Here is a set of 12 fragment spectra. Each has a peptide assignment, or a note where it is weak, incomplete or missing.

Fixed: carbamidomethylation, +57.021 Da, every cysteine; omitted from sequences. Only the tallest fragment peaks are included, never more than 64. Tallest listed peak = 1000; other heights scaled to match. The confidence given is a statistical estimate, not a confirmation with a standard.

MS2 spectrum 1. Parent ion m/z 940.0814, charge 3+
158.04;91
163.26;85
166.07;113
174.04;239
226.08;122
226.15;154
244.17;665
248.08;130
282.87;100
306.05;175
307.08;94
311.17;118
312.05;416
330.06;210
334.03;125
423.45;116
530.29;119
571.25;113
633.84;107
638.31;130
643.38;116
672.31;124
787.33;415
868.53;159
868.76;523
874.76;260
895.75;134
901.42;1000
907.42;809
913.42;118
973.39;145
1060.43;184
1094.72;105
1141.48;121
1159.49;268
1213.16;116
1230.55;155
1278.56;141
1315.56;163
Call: no reliable match

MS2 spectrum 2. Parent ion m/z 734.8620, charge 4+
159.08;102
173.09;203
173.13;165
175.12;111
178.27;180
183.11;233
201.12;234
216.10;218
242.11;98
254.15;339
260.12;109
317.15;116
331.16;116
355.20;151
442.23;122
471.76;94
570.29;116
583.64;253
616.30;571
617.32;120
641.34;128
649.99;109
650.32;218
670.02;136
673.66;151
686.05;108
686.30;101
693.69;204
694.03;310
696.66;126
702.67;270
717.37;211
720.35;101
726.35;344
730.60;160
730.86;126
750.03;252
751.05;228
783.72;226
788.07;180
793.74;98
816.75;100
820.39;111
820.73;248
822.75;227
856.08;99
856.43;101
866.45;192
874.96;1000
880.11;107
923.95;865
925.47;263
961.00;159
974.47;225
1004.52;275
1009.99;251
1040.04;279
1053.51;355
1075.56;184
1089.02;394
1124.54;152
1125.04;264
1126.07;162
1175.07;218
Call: no reliable match

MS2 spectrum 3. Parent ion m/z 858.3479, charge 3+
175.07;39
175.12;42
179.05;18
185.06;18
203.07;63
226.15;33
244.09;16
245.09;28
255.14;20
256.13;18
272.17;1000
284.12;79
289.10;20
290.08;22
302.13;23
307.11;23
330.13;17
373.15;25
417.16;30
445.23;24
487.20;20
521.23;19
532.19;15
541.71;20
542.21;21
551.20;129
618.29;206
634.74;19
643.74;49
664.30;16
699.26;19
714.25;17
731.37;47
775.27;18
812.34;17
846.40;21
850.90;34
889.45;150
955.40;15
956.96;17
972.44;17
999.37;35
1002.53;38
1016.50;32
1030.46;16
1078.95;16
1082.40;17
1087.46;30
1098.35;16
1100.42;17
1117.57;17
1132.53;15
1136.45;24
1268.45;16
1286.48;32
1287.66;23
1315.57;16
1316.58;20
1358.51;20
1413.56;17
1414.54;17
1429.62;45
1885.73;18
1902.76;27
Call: DSVDDNENS[+79.9663]DDGLDIPKNYDPR
Confidence: 99%
Mods: phosphorylation on S9 | Backbone bonds with an ion: 12 of 21
Assigned peaks: {"y2": 272.17, "int PKNYD": 618.29, "y7": 889.45, "b3-H2O": 284.12, "b2": 203.07, "y1": 175.12, "a2": 175.07, "y8": 1002.53, "y15-H3PO4^2": 850.90, "int PK": 226.15, "b4": 417.16, "y19-H3PO4^2": 1087.46, "y7^2": 445.23, "y19^2": 1136.45, "y11": 1287.66, "b3": 302.13, "y2-NH3": 255.14, "int KNYD": 521.23, "b7": 775.27, "b2-H2O": 185.06, "int VDD": 330.13, "y17-H3PO4^2": 972.44, "y9": 1117.57, "y18^2": 1078.95, "int NE": 244.09, "y5": 664.30, "b5": 532.19}

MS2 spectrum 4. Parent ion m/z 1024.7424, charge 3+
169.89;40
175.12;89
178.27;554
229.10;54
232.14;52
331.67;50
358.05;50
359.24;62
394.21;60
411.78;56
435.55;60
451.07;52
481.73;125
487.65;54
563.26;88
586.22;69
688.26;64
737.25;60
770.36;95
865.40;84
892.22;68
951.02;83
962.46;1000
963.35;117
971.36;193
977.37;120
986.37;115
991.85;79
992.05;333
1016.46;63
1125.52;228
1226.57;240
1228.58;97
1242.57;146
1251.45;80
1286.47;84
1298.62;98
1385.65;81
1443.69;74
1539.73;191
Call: none found

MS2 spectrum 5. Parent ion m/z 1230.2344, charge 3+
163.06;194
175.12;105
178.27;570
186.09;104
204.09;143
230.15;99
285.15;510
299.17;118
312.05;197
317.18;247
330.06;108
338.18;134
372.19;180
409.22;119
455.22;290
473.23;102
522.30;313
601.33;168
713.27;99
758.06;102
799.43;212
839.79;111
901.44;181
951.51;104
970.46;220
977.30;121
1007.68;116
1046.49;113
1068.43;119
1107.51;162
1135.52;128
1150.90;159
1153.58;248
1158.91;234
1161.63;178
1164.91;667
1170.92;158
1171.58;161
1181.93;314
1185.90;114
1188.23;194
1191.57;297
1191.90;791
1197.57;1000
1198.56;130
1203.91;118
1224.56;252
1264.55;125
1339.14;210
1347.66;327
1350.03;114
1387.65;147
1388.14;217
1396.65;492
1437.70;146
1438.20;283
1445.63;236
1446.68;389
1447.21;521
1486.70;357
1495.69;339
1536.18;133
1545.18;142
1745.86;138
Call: no peptide assigned

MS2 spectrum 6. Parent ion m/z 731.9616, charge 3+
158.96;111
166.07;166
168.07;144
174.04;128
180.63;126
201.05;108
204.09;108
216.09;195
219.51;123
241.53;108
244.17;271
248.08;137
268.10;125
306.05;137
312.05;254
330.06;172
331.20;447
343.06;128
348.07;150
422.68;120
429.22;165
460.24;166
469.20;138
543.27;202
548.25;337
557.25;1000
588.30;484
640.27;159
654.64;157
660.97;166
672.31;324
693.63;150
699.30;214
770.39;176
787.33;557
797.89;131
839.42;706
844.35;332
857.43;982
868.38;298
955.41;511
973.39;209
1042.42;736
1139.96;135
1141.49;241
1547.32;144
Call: RANSNEDGES[+79.9663]VSS[+79.9663]IQESPK
Confidence: 95%
Mods: phosphorylation on S10 and phosphorylation on S13 | Backbone bonds with an ion: 12 of 18
Assigned peaks: {"y8-H3PO4": 857.43, "b10-H3PO4": 1042.42, "b7": 787.33, "y8": 955.41, "y5": 588.30, "y3": 331.20, "b8": 844.35, "b6": 672.31, "y7": 868.38, "y2": 244.17, "b11-H3PO4": 1141.49, "parent-H3PO4^3": 699.30, "b9": 973.39, "b5": 543.27, "y4": 460.24, "b4": 429.22, "y8-H2O^2": 469.20, "b8^2": 422.68}

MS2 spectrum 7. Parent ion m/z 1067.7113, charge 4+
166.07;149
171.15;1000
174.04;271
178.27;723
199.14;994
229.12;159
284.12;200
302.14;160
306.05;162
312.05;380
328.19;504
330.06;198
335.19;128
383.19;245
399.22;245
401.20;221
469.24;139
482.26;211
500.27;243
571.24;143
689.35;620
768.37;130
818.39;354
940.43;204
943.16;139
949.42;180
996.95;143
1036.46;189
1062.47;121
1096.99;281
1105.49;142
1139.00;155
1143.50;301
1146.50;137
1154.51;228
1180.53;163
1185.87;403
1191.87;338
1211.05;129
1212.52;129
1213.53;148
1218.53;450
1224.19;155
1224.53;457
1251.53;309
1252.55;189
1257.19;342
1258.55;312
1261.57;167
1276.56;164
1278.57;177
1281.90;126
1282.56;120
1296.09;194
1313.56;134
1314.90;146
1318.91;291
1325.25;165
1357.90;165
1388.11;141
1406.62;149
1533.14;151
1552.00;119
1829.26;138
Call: unidentified

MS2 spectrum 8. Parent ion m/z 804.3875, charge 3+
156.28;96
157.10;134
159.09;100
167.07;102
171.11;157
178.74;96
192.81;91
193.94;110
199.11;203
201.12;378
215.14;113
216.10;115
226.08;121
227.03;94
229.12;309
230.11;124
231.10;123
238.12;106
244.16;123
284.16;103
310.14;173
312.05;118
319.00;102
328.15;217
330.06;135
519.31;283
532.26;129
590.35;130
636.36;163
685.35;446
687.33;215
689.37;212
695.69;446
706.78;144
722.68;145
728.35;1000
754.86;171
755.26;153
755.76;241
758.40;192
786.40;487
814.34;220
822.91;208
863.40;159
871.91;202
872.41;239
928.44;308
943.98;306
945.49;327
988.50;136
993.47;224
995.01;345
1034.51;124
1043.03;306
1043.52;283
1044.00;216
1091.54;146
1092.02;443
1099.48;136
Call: unassigned

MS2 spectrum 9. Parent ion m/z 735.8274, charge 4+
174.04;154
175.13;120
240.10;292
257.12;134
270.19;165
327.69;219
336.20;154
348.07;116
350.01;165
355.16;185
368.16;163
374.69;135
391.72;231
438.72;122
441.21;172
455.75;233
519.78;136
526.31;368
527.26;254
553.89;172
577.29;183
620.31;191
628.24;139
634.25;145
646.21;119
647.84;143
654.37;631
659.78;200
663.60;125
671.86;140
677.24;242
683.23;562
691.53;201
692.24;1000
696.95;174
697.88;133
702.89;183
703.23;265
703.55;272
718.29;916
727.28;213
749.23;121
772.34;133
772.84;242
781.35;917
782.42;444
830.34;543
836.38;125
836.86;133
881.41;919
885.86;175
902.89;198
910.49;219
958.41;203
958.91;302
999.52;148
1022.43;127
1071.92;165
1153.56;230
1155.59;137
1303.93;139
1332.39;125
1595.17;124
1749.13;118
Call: unidentified

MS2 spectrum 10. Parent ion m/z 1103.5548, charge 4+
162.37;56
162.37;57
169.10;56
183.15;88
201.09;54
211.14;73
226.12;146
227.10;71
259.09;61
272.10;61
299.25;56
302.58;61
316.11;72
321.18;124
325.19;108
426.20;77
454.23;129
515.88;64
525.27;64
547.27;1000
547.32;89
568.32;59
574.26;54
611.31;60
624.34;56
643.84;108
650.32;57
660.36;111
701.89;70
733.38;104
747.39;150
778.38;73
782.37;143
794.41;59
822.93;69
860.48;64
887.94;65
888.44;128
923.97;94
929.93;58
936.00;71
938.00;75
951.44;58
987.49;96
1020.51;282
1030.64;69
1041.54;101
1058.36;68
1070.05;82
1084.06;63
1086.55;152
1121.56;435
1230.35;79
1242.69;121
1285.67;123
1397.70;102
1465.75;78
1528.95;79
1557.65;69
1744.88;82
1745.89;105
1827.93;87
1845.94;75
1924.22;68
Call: none found

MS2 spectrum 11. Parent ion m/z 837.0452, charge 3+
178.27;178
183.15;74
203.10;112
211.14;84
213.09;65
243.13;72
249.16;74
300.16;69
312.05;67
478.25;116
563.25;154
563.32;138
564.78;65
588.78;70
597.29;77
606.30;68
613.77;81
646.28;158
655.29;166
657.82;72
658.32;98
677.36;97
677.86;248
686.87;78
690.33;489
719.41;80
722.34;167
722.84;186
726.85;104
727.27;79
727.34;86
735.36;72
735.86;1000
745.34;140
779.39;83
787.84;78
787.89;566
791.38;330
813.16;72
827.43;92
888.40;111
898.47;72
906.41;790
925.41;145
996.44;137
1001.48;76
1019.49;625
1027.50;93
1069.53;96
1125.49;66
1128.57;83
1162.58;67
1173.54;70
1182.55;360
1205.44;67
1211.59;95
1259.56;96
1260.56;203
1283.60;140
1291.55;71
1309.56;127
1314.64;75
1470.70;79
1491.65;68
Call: SGES[+79.9663]TGKVVAETTYIDTPDTETK
Confidence: 65%
Close rivals: SGEST[+79.9663]GKVVAETTYIDTPDTETK (25%); S[+79.9663]GESTGKVVAETTYIDTPDTETK (10%)
The doubt is over which residue is modified.
Assigned peaks, taking the likeliest candidate: {"y8": 906.41, "y9": 1019.49, "y6": 690.33, "y10": 1182.55, "y7": 791.38, "b13-H2O^2": 655.29, "b11^2": 563.25, "b9": 925.41, "y11": 1283.60, "b10": 996.44, "b13-H2O": 1309.56, "y4": 478.25, "int TT": 203.10, "y8-H2O": 888.40, "y20-H3PO4^2": 1069.53, "b11-H3PO4": 1027.50, "b9-H3PO4": 827.43, "b12^2": 613.77, "b7": 727.27, "y9-H2O": 1001.48, "b10-H3PO4": 898.47, "int VAE": 300.16, "b11": 1125.49, "b12-H3PO4^2": 564.78, "int PD": 213.09}

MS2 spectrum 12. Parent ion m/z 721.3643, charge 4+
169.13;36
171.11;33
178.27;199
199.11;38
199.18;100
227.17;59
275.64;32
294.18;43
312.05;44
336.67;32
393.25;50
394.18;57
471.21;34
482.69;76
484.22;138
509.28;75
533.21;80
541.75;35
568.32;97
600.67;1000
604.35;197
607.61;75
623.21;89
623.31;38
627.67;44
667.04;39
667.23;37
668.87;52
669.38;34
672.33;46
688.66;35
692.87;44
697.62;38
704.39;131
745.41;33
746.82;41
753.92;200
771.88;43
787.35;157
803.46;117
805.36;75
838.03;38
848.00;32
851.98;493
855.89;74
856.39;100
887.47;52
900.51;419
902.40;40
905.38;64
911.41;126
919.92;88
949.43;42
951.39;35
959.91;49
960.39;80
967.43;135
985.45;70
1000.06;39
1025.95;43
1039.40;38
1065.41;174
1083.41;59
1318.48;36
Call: none found

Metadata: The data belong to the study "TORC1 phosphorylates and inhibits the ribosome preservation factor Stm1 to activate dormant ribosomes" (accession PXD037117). Species in the dataset: Saccharomyces cerevisiae and Homo sapiens. Spectra from Orbitrap Fusion Lumos.